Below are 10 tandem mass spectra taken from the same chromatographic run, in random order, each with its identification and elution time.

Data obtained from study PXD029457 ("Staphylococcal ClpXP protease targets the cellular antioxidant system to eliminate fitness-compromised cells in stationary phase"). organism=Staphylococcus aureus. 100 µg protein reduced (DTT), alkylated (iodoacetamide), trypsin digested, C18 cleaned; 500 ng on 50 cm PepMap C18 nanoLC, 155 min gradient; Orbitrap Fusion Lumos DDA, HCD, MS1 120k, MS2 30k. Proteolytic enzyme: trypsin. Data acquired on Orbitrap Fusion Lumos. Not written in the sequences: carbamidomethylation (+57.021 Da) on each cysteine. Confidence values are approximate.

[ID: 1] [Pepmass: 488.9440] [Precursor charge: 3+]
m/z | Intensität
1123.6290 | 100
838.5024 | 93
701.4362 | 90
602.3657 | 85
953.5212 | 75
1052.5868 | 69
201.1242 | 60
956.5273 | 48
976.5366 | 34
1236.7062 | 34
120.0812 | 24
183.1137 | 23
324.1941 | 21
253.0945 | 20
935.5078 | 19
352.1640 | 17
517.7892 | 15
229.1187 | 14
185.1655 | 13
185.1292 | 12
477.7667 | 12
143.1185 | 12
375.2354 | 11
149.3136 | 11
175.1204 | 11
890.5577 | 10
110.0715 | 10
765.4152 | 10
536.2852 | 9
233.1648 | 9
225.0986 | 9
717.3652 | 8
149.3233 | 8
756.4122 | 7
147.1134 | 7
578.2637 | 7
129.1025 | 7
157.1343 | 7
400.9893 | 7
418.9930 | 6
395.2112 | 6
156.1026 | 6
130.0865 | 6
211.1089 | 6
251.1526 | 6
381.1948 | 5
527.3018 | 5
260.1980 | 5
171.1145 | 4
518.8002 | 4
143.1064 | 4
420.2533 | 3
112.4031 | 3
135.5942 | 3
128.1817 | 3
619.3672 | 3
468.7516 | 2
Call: EVLAVDHVNLSIR
Conf.: firm
Other candidates: n/a
Matched peaks: 175.1204 = y1 +R | 375.2354 = y3 +SI | 602.3657 = y5 +NL | 701.4362 = y6 +V | 838.5024 = y7 +H | 953.5212 = y8 +D | 1052.5868 = y9 +V | 1123.6290 = y10 +A | 1236.7062 = y11 +L | 229.1187 = b2 +EV | 935.5078 = y8-H2O | 468.7516 = y8-NH3^2+ | 517.7892 = y9-H2O^2+ | 211.1089 = b2-H2O | 324.1941 = b3-H2O | 201.1242 = a2 | 143.1185 = int. AV-CO | 157.1343 = int. LA-CO | 171.1145 = int. AV | 185.1292 = int. LA | 225.0986 = int. DH-CO | 253.0945 = int. DH | 352.1640 = int. VDH | 110.0715 = Imm-H
RT: 55.6 min

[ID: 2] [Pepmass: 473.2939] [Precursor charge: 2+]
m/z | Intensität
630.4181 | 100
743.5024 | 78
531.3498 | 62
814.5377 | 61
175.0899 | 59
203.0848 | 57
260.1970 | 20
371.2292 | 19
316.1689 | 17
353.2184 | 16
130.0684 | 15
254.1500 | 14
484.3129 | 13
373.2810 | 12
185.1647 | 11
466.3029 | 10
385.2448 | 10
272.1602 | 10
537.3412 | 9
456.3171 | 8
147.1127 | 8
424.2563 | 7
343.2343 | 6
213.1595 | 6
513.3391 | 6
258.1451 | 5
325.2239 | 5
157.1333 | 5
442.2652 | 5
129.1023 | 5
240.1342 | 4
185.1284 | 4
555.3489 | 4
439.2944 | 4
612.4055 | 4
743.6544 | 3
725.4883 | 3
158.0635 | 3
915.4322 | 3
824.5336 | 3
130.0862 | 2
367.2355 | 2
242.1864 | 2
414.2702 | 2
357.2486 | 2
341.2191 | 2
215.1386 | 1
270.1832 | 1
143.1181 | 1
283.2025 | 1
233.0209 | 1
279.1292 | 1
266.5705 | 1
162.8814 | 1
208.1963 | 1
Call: MAIVGTIIK
Conf.: firm
Other candidates: n/a
Matched peaks: 147.1127 = y1 +K | 260.1970 = y2 +I | 373.2810 = y3 +I | 531.3498 = y5 +GT | 630.4181 = y6 +V | 743.5024 = y7 +I | 814.5377 = y8 +A | 203.0848 = b2 +MA | 316.1689 = b3 +I | 129.1023 = y1-H2O | 130.0862 = y1-NH3 | 242.1864 = y2-H2O | 456.3171 = y4-H2O | 513.3391 = y5-H2O | 612.4055 = y6-H2O | 725.4883 = y7-H2O | 175.0899 = a2 | 157.1333 = int. AI-CO | 185.1284 = int. AI | 185.1647 = int. IV-CO | 213.1595 = int. IV | 215.1386 = int. TI | 240.1342 = int. VGT-H2O | 254.1500 = int. GTI-H2O | 258.1451 = int. VGT | 270.1832 = int. IVG | 272.1602 = int. GTI | 341.2191 = int. AIVG | 371.2292 = int. IVGT | 385.2448 = int. GTII
RT: 58.7 min

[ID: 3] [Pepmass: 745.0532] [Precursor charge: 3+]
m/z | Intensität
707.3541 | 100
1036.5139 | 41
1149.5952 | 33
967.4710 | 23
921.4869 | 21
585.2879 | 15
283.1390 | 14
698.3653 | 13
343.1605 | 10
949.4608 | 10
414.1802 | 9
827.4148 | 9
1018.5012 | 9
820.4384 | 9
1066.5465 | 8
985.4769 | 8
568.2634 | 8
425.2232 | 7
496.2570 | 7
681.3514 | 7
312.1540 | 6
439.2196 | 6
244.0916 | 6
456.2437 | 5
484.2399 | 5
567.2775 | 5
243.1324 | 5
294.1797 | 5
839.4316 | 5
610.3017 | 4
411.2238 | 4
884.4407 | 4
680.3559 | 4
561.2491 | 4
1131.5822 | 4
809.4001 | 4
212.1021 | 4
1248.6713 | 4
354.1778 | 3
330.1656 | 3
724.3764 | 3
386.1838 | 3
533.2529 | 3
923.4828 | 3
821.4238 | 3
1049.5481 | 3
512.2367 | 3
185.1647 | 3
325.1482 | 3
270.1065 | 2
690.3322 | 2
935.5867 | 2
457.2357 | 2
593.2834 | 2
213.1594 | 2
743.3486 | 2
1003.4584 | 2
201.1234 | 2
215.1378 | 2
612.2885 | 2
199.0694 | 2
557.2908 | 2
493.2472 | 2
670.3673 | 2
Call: QDVIELEGTVLDTLPNAMFK
Conf.: firm
Other candidates: n/a
Matched peaks: 294.1797 = y2 +FK | 425.2232 = y3 +M | 496.2570 = y4 +A | 610.3017 = y5 +N | 707.3541 = y6 +P | 354.1778 = y6^2+ | 820.4384 = y7 +L | 921.4869 = y8 +T | 1036.5139 = y9 +D | 1149.5952 = y10 +L | 1248.6713 = y11 +V | 244.0916 = b2 +QD | 343.1605 = b3 +V | 456.2437 = b4 +I | 585.2879 = b5 +E | 698.3653 = b6 +L | 827.4148 = b7 +E | 884.4407 = b8 +G | 985.4769 = b9 +T | 593.2834 = y5-NH3 | 690.3322 = y6-NH3 | 1018.5012 = y9-H2O | 1131.5822 = y10-H2O | 325.1482 = b3-H2O | 439.2196 = b4-NH3 | 567.2775 = b5-H2O | 568.2634 = b5-NH3 | 680.3559 = b6-H2O | 681.3514 = b6-NH3 | 809.4001 = b7-H2O | 967.4710 = b9-H2O | 1066.5465 = b10-H2O | 557.2908 = a5 | 185.1647 = int. VI-CO | 201.1234 = int. TV | 212.1021 = int. PN | 213.1594 = int. VI | 215.1378 = int. TL | 243.1324 = int. IE | 283.1390 = int. PNA | 312.1540 = int. LDT-H2O | 330.1656 = int. LDT | 414.1802 = int. PNAM | 561.2491 = int. PNAMF
RT: 127.3 min

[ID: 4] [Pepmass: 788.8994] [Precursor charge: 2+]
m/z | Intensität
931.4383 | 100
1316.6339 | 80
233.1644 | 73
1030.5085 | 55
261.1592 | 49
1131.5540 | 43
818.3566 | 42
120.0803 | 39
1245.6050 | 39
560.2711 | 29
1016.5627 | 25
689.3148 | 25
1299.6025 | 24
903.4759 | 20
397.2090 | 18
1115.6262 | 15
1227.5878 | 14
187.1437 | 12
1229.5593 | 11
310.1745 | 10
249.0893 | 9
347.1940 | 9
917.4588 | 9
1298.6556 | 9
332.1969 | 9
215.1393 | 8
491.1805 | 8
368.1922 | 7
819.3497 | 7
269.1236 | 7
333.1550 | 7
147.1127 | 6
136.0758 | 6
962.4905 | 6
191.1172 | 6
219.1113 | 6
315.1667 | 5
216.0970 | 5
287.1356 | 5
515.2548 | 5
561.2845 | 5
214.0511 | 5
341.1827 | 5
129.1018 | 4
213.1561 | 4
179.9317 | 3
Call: LFANTVIEEYSYK
Conf.: firm
Other candidates: n/a
Matched peaks: 147.1127 = y1 +K | 310.1745 = y2 +Y | 397.2090 = y3 +S | 560.2711 = y4 +Y | 689.3148 = y5 +E | 818.3566 = y6 +E | 931.4383 = y7 +I | 1030.5085 = y8 +V | 1131.5540 = y9 +T | 1245.6050 = y10 +N | 1316.6339 = y11 +A | 261.1592 = b2 +LF | 332.1969 = b3 +A | 129.1018 = y1-H2O | 1227.5878 = y10-H2O | 1299.6025 = y11-NH3 | 233.1644 = a2 | 191.1172 = int. FA-CO | 216.0970 = int. NT | 219.1113 = int. FA | 269.1236 = int. ANT-H2O | 287.1356 = int. ANT | 315.1667 = int. NTV | 333.1550 = int. FAN | 120.0803 = Imm-F | 136.0758 = Imm-Y
RT: 78.2 min

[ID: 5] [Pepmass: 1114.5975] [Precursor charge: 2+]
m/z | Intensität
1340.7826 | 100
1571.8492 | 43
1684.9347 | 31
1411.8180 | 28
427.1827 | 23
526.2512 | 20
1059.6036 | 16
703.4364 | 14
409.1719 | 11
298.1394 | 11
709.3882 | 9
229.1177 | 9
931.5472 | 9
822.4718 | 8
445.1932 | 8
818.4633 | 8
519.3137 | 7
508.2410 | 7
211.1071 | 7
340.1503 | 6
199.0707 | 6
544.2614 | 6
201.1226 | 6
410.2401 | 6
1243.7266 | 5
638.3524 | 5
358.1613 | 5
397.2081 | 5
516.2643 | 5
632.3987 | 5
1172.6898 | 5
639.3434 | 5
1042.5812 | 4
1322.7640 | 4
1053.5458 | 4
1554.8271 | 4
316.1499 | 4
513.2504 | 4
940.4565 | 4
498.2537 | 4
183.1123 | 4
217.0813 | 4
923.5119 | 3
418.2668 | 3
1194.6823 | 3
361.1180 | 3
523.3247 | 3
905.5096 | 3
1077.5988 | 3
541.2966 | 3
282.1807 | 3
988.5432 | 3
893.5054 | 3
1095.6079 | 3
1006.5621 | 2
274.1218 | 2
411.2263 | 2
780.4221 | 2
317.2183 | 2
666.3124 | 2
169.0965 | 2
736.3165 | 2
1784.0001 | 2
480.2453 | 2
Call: EVESVICAPAIQLDALTTAVK
Conf.: firm
Other candidates: n/a
Matched peaks: 317.2183 = y3 +AVK | 418.2668 = y4 +T | 519.3137 = y5 +T | 632.3987 = y6 +L | 703.4364 = y7 +A | 818.4633 = y8 +D | 931.5472 = y9 +L | 1059.6036 = y10 +Q | 1172.6898 = y11 +I | 1243.7266 = y12 +A | 1340.7826 = y13 +P | 1411.8180 = y14 +A | 1571.8492 = y15 +C | 1684.9347 = y16 +I | 1784.0001 = y17 +V | 229.1177 = b2 +EV | 358.1613 = b3 +E | 445.1932 = b4 +S | 544.2614 = b5 +V | 1042.5812 = y10-NH3 | 1322.7640 = y13-H2O | 1554.8271 = y15-NH3 | 211.1071 = b2-H2O | 340.1503 = b3-H2O | 427.1827 = b4-H2O | 526.2512 = b5-H2O | 201.1226 = a2 | 516.2643 = a5 | 169.0965 = int. AP | 199.0707 = int. ES-H2O | 217.0813 = int. ES | 274.1218 = int. IC | 282.1807 = int. PAI | 298.1394 = int. VES-H2O | 316.1499 = int. VES | 410.2401 = int. PAIQ | 523.3247 = int. PAIQL | 638.3524 = int. PAIQLD
RT: 120.4 min

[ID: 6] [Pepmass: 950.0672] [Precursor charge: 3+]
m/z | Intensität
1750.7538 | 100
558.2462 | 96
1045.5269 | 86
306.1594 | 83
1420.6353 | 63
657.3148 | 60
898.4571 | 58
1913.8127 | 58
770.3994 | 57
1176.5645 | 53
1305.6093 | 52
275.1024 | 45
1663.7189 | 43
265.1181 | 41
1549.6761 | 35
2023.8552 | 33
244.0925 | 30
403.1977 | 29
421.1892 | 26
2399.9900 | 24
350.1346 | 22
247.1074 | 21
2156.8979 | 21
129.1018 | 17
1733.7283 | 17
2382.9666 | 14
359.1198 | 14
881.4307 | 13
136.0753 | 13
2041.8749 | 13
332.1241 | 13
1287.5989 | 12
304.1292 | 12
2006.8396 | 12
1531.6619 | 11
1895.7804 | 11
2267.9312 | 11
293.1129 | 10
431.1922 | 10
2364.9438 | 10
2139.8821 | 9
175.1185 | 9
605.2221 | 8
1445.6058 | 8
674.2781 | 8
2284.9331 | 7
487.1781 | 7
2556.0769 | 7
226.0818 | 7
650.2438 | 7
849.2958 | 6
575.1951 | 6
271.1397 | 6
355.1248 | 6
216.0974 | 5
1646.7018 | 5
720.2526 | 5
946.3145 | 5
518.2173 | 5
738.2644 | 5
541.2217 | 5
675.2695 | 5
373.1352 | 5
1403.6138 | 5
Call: EYGVNEDQYSNEDEMFQLVHDMR
Conf.: firm
Other candidates: n/a
Matched peaks: 175.1185 = y1 +R | 306.1594 = y2 +M | 421.1892 = y3 +D | 558.2462 = y4 +H | 657.3148 = y5 +V | 770.3994 = y6 +L | 898.4571 = y7 +Q | 1045.5269 = y8 +F | 1176.5645 = y9 +M | 1305.6093 = y10 +E | 1420.6353 = y11 +D | 1549.6761 = y12 +E | 1663.7189 = y13 +N | 1750.7538 = y14 +S | 1913.8127 = y15 +Y | 2041.8749 = y16 +Q | 2156.8979 = y17 +D | 2399.9900 = y19 +NE | 2556.0769 = y21 +GV | 293.1129 = b2 +EY | 350.1346 = b3 +G | 541.2217 = y4-NH3 | 881.4307 = y7-NH3 | 1287.5989 = y10-H2O | 1403.6138 = y11-NH3 | 1531.6619 = y12-H2O | 1646.7018 = y13-NH3 | 1733.7283 = y14-NH3 | 2023.8552 = y16-H2O | 2139.8821 = y17-NH3 | 2267.9312 = y18-H2O | 2382.9666 = y19-NH3 | 275.1024 = b2-H2O | 332.1241 = b3-H2O | 431.1922 = b4-H2O | 674.2781 = b6-H2O | 265.1181 = a2 | 216.0974 = int. NE-CO | 226.0818 = int. NE-H2O | 244.0925 = int. NE | 271.1397 = int. GVN | 355.1248 = int. EDQ-H2O | 359.1198 = int. NED | 373.1352 = int. EDQ | 487.1781 = int. NEDQ | 136.0753 = Imm-Y
RT: 104.0 min

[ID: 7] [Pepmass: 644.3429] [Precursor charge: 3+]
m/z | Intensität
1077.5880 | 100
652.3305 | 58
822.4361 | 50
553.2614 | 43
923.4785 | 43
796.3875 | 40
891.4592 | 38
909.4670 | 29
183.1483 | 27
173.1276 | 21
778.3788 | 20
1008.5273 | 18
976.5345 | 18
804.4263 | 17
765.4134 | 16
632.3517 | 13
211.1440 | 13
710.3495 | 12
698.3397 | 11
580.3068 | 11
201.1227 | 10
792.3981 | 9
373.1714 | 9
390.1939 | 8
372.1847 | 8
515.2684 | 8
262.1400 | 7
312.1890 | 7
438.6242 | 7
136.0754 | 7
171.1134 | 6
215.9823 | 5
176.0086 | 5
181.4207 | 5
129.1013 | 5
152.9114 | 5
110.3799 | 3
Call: TVIEHESLVTGIVYQDK
Conf.: firm
Other candidates: n/a
Matched peaks: 262.1400 = y2 +DK | 390.1939 = y3 +Q | 553.2614 = y4 +Y | 652.3305 = y5 +V | 765.4134 = y6 +I | 822.4361 = y7 +G | 923.4785 = y8 +T | 201.1227 = b2 +TV | 580.3068 = b5 +IEH | 796.3875 = b7 +ES | 909.4670 = b8 +L | 1008.5273 = b9 +V | 129.1013 = y1-H2O | 372.1847 = y3-H2O | 373.1714 = y3-NH3 | 804.4263 = y7-H2O | 778.3788 = b7-H2O | 891.4592 = b8-H2O | 173.1276 = a2 | 171.1134 = int. GI | 136.0754 = Imm-Y
RT: 54.0 min

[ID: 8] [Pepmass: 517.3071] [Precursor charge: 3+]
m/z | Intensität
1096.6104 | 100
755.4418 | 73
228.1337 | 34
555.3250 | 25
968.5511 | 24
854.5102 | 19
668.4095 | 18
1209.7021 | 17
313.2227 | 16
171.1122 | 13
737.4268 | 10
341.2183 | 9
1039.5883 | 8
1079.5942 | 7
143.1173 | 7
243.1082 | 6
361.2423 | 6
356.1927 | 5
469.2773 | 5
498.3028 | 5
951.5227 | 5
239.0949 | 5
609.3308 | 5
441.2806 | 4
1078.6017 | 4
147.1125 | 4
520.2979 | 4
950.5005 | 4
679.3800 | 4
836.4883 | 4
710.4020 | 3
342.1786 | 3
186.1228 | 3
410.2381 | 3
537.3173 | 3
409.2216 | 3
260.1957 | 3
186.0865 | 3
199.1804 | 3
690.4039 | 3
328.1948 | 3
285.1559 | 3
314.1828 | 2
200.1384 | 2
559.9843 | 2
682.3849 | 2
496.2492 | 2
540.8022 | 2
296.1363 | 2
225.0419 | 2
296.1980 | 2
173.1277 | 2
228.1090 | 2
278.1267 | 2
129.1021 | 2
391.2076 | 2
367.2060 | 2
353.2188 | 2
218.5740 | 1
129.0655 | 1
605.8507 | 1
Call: IGGLIGANVSIGHTLK
Conf.: firm
Other candidates: n/a
Matched peaks: 147.1125 = y1 +K | 260.1957 = y2 +L | 361.2423 = y3 +T | 498.3028 = y4 +H | 555.3250 = y5 +G | 668.4095 = y6 +I | 755.4418 = y7 +S | 854.5102 = y8 +V | 968.5511 = y9 +N | 1039.5883 = y10 +A | 520.2979 = y10^2+ | 1096.6104 = y11 +G | 1209.7021 = y12 +I | 690.4039 = y14^2+ +GL | 171.1122 = b2 +IG | 228.1337 = b3 +G | 341.2183 = b4 +L | 129.1021 = y1-H2O | 537.3173 = y5-H2O | 737.4268 = y7-H2O | 951.5227 = y9-NH3 | 1078.6017 = y11-H2O | 710.4020 = y15-NH3^2+ | 679.3800 = b8-NH3 | 143.1173 = a2 | 200.1384 = a3 | 313.2227 = a4 | 129.0655 = int. GA | 186.0865 = int. AN | 243.1082 = int. GAN | 278.1267 = int. GHT-H2O | 285.1559 = int. ANV | 296.1363 = int. GHT | 342.1786 = int. GANV | 356.1927 = int. IGAN | 409.2216 = int. IGHT
RT: 53.7 min

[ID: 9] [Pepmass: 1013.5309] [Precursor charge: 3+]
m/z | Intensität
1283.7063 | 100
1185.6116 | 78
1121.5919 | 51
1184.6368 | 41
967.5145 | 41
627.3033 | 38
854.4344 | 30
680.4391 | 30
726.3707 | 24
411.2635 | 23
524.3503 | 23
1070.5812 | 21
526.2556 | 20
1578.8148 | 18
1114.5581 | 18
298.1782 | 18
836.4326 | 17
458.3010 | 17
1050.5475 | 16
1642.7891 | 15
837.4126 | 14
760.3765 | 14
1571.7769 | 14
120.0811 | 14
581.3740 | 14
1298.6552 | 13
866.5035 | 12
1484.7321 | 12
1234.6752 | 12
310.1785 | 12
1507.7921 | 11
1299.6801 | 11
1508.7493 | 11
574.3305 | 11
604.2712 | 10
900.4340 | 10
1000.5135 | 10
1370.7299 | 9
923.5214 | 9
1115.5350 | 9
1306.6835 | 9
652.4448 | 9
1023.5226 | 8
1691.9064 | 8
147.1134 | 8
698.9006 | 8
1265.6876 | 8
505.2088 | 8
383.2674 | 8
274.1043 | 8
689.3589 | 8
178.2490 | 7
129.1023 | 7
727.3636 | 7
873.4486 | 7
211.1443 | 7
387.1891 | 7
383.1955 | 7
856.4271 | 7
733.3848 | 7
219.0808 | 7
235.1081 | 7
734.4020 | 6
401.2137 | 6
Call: SPLLLGVGEGFNVIASDALAM[Oxidation]LQVTSEYK
Conf.: firm
Other candidates: n/a
Matched peaks: 147.1134 = y1 +K | 310.1785 = y2 +Y | 526.2556 = y4 +SE | 627.3033 = y5 +T | 726.3707 = y6 +V | 854.4344 = y7 +Q | 967.5145 = y8 +L | 1114.5581 = y9 +M[Oxidation] | 1298.6552 = y11 +LA | 1484.7321 = y13 +DA | 1571.7769 = y14 +S | 1642.7891 = y15 +A | 298.1782 = b3 +SPL | 411.2635 = b4 +L | 524.3503 = b5 +L | 581.3740 = b6 +G | 680.4391 = b7 +V | 866.5035 = b9 +GE | 923.5214 = b10 +G | 1070.5812 = b11 +F | 1184.6368 = b12 +N | 1283.7063 = b13 +V | 129.1023 = y1-H2O | 836.4326 = y7-H2O | 837.4126 = y7-NH3 | 1050.5475 = y9-CH4SO | 1121.5919 = y10-CH4SO | 1234.6752 = y11-CH4SO | 1578.8148 = y15-CH4SO | 1691.9064 = y16-CH4SO | 1265.6876 = b13-H2O | 383.2674 = a4 | 652.4448 = a7 | 211.1443 = int. PL | 219.0808 = int. AM[Oxidation] | 274.1043 = int. ASD | 387.1891 = int. IASD | 120.0811 = Imm-F
RT: 136.3 min

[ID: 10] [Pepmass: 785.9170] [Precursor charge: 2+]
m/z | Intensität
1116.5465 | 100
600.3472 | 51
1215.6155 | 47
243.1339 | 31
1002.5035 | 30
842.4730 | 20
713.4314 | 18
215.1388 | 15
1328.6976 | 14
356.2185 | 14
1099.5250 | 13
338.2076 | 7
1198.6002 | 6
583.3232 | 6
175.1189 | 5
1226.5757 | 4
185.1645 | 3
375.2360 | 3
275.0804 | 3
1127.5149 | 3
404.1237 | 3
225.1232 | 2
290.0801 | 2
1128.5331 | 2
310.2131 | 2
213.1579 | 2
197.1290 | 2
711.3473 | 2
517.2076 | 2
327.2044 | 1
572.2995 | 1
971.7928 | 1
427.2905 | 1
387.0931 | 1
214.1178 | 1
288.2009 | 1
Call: ELLVNCELPQSLR
Conf.: firm
Other candidates: n/a
Matched peaks: 175.1189 = y1 +R | 288.2009 = y2 +L | 375.2360 = y3 +S | 600.3472 = y5 +PQ | 713.4314 = y6 +L | 842.4730 = y7 +E | 1002.5035 = y8 +C | 1116.5465 = y9 +N | 1215.6155 = y10 +V | 1328.6976 = y11 +L | 243.1339 = b2 +EL | 356.2185 = b3 +L | 583.3232 = y5-NH3 | 1099.5250 = y9-NH3 | 225.1232 = b2-H2O | 338.2076 = b3-H2O | 711.3473 = b6-H2O | 215.1388 = a2 | 185.1645 = int. LV-CO | 213.1579 = int. LV | 214.1178 = int. VN | 275.0804 = int. NC | 290.0801 = int. CE | 327.2044 = int. LVN | 404.1237 = int. NCE | 517.2076 = int. NCEL
RT: 74.8 min